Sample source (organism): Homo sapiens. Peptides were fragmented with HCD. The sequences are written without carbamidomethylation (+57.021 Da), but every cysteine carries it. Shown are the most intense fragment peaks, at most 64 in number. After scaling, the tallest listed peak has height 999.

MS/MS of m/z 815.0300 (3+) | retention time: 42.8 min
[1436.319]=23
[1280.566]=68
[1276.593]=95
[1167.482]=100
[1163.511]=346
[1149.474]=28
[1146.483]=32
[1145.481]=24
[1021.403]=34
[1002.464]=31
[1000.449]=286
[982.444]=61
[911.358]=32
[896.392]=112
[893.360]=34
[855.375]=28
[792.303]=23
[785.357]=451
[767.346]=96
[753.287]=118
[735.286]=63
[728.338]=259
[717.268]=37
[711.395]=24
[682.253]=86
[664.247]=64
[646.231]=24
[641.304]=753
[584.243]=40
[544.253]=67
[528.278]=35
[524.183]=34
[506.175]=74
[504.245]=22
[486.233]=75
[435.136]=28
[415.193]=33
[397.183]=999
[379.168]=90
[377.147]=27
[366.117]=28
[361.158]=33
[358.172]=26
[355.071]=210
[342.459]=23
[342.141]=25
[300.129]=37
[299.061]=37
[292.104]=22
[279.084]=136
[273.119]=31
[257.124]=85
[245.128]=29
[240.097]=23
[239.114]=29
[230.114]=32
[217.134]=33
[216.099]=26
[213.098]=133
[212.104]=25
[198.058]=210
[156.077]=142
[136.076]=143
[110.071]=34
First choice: M(ox)MSSASAAGTQQIYSQGSPFPSGH
P(correct): 55%
Other possibilities: MM(ox)SSASAAGTQQIYSQGSPFPSGH - 45%
Positional isomers that this scan does not fully resolve.
Protein: Aryl hydrocarbon receptor nuclear translocator 2 (ARNT2, Q9HBZ2)
Taxon: Homo sapiens
Peak labels (first sequence): 110.071 (imm. H), 136.076 (imm. Y), 156.077 (y1), 212.104 (int TQ-H2O), 213.098 (y2), 216.099 (int SQ), 217.134 (int PF-CO), 230.114 (int TQ), 245.128 (int PF), 257.124 (int QQ), 273.119 (int SQG), 279.084 (b2), 300.129 (y3), 358.172 (int TQQ), 366.117 (b3), 377.147 (int MSSA), 379.168 (y4-H2O), 397.183 (y4), 415.193 (int GTQQ), 435.136 (b4-H2O), 486.233 (int PFPSG), 506.175 (b5-H2O), 524.183 (b5), 544.253 (y5), 641.304 (y6), 664.247 (b7-H2O), 682.253 (b7), 728.338 (y7), 735.286 (b8-H2O), 753.287 (b8), 767.346 (y8-H2O), 785.357 (y8), 792.303 (b9-H2O), 896.392 (y9-NH3), 911.358 (b10), 982.444 (y10-H2O), 1000.449 (y10), 1021.403 (b11-H2O), 1146.483 (y11-NH3), 1149.474 (b12-H2O), 1163.511 (y11), 1167.482 (b12), 1276.593 (y12), 1280.566 (b13)